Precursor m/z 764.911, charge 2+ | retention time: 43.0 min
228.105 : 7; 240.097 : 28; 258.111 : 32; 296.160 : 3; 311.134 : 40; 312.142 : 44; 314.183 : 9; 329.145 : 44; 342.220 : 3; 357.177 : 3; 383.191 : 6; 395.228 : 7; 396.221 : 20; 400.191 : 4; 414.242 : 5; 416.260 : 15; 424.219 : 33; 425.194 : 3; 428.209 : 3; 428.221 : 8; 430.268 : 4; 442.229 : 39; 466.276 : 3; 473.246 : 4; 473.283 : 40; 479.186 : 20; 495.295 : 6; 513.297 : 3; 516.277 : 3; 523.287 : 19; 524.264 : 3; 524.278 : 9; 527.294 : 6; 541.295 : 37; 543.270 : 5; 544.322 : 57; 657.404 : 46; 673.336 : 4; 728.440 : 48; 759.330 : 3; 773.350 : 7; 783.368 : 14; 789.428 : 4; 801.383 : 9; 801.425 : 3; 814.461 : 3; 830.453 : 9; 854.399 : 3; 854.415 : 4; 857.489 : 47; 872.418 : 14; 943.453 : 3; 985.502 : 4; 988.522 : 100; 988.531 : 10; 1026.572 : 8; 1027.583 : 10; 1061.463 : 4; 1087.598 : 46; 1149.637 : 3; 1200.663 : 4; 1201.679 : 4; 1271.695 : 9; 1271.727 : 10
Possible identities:
#1 EQALVMEAIAGGLAR 0.99
Mods: none
Monoisotopic mass: 1527.8079 Da
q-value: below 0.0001
Taxon: Caulobacter vibrioides
Neutral mass: 1527.807 Da
Identified fragments:
mz,ion
416.260,y(4)
473.283,y(5) +G
544.322,y(6) +A
657.404,y(7) +I
728.440,y(8) +A
857.489,y(9) +E
988.522,y(10) +M
1087.598,y(11) +V
1200.663,y(12) +L
1271.727,y(13) +A
258.111,b(2) +EQ
329.145,b(3) +A
442.229,b(4) +L
541.295,b(5) +V
801.383,b(7) +ME
872.418,b(8) +A
985.502,b(9) +I
527.294,y(6)-NH3
240.097,b(2)-H2O
311.134,b(3)-H2O
424.219,b(4)-H2O
523.287,b(5)-H2O
524.278,b(5)-NH3
783.368,b(7)-H2O
854.415,b(8)-H2O
473.246,int. LVME

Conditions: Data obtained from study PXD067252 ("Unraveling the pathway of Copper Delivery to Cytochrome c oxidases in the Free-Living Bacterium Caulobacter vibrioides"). Species of origin: Caulobacter vibrioides NA1000. Sample details: strain: NA1000; material: whole cells. Proteolysis: trypsin. The instrument in this experiment was timsTOF Pro.